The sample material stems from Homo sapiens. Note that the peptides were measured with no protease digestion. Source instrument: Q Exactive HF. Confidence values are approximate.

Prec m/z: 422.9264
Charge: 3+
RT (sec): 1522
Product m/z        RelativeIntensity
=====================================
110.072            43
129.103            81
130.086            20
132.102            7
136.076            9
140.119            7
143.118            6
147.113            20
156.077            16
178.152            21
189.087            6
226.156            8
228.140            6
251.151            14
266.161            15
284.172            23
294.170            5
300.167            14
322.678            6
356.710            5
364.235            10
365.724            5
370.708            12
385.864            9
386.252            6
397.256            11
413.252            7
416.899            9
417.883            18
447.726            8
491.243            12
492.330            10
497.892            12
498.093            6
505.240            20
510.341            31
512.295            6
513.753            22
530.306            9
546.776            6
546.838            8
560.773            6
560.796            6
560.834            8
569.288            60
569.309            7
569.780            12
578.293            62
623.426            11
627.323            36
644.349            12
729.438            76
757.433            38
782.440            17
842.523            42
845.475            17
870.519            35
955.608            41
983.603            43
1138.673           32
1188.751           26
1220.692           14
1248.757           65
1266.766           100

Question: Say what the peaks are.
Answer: 147.11 = y1 +K; 284.17 = y2 +H; 397.26 = y3 +L; 510.34 = y4 +L; 623.43 = y5 +I; 386.25 = b3 +RTK; 530.31 = b5 +SG; 644.35 = b6 +N; 322.68 = b6^2; 757.43 = b7 +I; 870.52 = b8 +L; 983.60 = b9 +L; 560.83 = b10^2 +H; 129.10 = y1-H2O; 130.09 = y1-NH3; 266.16 = y2-H2O; 492.33 = y4-H2O; 228.14 = b4-H2O^2; 512.30 = b5-H2O; 627.32 = b6-NH3; 370.71 = b7-NH3^2; 729.44 = a7; 842.52 = a8; 955.61 = a9; 1266.77 = precursor; 364.24 = int LLH; 110.07 = imm(H)

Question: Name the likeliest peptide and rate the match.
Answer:
- RTKSGNILLHK (very strong)

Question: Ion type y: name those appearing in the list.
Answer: y1, y2, y3, y4 and y5.

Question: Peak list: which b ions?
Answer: b3, b5, b6, b7, b8, b9 and b10.

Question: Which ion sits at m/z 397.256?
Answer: For m/z 397.256, the assignment is y3: the last 3 residues (LHK), charge 1+.